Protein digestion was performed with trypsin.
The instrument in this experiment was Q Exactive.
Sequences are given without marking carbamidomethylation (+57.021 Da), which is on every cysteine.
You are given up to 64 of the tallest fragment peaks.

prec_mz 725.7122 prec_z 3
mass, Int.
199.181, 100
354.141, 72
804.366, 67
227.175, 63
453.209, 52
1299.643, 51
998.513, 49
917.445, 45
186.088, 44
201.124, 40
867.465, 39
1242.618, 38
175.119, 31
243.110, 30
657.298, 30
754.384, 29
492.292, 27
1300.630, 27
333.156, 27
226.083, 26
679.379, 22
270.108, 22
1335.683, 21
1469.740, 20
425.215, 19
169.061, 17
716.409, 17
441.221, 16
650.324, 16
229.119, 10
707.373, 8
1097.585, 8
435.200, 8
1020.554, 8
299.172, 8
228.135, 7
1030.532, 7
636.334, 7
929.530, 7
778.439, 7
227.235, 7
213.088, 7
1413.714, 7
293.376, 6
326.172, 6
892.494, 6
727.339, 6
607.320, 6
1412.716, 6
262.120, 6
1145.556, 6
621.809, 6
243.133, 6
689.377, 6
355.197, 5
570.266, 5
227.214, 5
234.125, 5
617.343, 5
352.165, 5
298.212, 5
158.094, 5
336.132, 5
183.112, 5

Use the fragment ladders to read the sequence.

The precursor at m/z 725.7122 with charge 3+ has a neutral mass of 2174.115 Da.

y series, C-terminal end first, starting from the mass of water plus a proton (19.018):
y1 175.119: +156.101 = R
y3 441.221: +266.102 = possibly E + H
y4 570.266: +129.045 = E
y5 657.298: +87.032 = S
y6 804.366: +147.068 = F
y7 917.445: +113.079 = L/I
y8 1030.532: +113.087 = L/I
y9 1145.556: +115.024 = D
y10 1242.618: +97.062 = P
y11 1299.643: +57.025 = G
y12 1412.716: +113.073 = L/I
y13 1469.740: +57.024 = G
Intact peptide (MH+) less the final y ion: 705.38 = a gap, left open

Start at 1.007 (a proton) and follow the b series from the N-terminus:
b2 227.175: +226.168 = a gap consistent with L/I + L/I
b3 298.212: +71.037 = A

Between the cleavages of b 298.212 and y 1469.740, by the precursor mass: 408.18 = a gap, left open

Partial sequence: {226.168}A{408.18}GLGPDLLFSE{266.102}R. L stands for leucine or isoleucine, which have the same mass.

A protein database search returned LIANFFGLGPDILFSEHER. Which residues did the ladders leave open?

- LI: calculated 226.168, observed 226.168
- NFF: calculated 408.180, observed 408.18
- HE: calculated 266.102, observed 266.102
Whole peptide: calculated 2174.116 Da, measured 2174.115.

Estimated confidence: 0.99
Fragment matches: 158.094 (y1-17), 175.119 (y1), 186.088 (internal-AN), 199.181 (a2), 201.124 (internal-DI-28), 213.088 (internal-PD), 227.175 (b2), 228.135 (internal-GLG), 229.119 (internal-DI), 234.125 (internal-NF-28), 262.120 (internal-NF), 270.108 (internal-GPD), 298.212 (b3), 299.172 (internal-IAN), 326.172 (internal-PDI), 333.156 (internal-ANF), 336.132 (internal-SEH-18), 352.165 (internal-FFG), 354.141 (internal-SEH), 441.221 (y3), 570.266 (y4), 621.809 (y10^2), 650.324 (y11^2), 657.298 (y5), 689.377 (b6-17), 804.366 (y6), 917.445 (y7), 1030.532 (y8), 1145.556 (y9), 1242.618 (y10), 1299.643 (y11), 1412.716 (y12), 1413.714 (y12 isotope), 1469.740 (y13)